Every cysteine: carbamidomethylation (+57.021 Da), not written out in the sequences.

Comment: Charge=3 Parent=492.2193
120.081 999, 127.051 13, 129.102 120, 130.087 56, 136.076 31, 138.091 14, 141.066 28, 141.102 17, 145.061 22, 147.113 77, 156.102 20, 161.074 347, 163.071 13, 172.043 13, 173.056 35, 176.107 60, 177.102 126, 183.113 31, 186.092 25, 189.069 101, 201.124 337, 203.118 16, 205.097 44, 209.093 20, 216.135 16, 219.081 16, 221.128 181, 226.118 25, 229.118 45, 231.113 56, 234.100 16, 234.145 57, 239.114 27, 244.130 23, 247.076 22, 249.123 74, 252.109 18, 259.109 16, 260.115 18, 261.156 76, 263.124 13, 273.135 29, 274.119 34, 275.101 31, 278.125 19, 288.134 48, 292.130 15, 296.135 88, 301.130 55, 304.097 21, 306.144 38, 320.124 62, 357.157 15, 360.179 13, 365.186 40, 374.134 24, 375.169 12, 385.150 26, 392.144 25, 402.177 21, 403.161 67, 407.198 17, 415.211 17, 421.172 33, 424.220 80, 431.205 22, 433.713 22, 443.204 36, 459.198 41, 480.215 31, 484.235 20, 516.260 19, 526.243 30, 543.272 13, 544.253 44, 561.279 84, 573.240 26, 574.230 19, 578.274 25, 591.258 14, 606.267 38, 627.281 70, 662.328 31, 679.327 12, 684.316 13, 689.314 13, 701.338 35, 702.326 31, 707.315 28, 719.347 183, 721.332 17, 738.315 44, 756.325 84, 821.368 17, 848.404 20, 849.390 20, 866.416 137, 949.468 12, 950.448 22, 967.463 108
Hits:
#1 GMDGFTFGTHYNK (99%)
Mods: none; Formula: C66H91N17O20S; Bonds covered: 10 of 12; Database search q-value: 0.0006; Order not shown by the fragments: G1-M2, G4-F5
Explained peaks:
147.113,y1
261.156,y2
424.220,y3
561.279,y4
662.328,y5
719.347,y6
360.179,y6²⁺
866.416,y7
433.713,y7²⁺
967.463,y8
484.235,y8²⁺
189.069,b2
304.097,b3
129.102,y1-H2O
130.087,y1-NH3
244.130,y2-NH3
543.272,y4-H2O
544.253,y4-NH3
701.338,y6-H2O
702.326,y6-NH3
848.404,y7-H2O
849.390,y7-NH3
161.074,a2
145.061,int. DG-CO
173.056,int. DG
177.102,int. GF-CO
205.097,int. GF
219.081,int. MD-CO
221.128,int. FT-CO
231.113,int. FT-H2O
239.114,int. TH
247.076,int. MD
249.123,int. FT
273.135,int. HY-CO
278.125,int. GTH-H2O
288.134,int. GFT-H2O
296.135,int. GTH
301.130,int. HY
306.144,int. GFT
320.124,int. DGF
402.177,int. THY
421.172,int. DGFT
443.204,int. FGTH
459.198,int. GTHY
120.081,imm(F)
136.076,imm(Y)

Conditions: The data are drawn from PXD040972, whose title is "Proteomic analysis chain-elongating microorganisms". Sample conditions: organism: Clostridium kluyveri-dominated enrichment culture; material: cell pellet; medium: mineral medium. Proteins were cut into peptides with trypsin. Peptides were fragmented with HCD and the spectra were recorded on Q Exactive.